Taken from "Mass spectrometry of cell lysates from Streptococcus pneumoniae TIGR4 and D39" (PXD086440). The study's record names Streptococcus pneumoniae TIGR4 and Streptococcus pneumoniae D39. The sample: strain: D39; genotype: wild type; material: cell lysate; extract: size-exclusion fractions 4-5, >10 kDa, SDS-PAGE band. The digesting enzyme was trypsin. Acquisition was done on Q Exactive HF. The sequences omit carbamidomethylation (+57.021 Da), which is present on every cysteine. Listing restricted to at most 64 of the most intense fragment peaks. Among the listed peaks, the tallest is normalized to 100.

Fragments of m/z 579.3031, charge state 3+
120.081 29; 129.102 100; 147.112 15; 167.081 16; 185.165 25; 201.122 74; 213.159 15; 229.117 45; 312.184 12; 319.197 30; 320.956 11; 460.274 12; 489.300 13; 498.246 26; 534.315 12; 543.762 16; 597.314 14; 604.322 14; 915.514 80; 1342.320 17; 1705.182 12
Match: VEEMGFKPLTDAVTAK [90%]
Mods: none
Formula: C77H126N18O25S
Error: +0.7 ppm
Backbone bonds with an ion: 6 of 15
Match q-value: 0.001
Source protein: tRNA uridine 5-carboxymethylaminomethyl modification enzyme MnmG (mnmG, Q04MU9)
Protein positions: 498-513
Neutral mass: 1734.887 Da
Stretches of unproven order: V1-E2, E3-K7, P8-T10, A12-V13, T14-A15
Fragment ions:
- imm. F, 120.081
- y1-H2O, 129.102
- y1, 147.112
- a2, 201.122
- b2, 229.117
- y3, 319.197
- y5, 489.300
- y6, 604.322
- y9, 915.514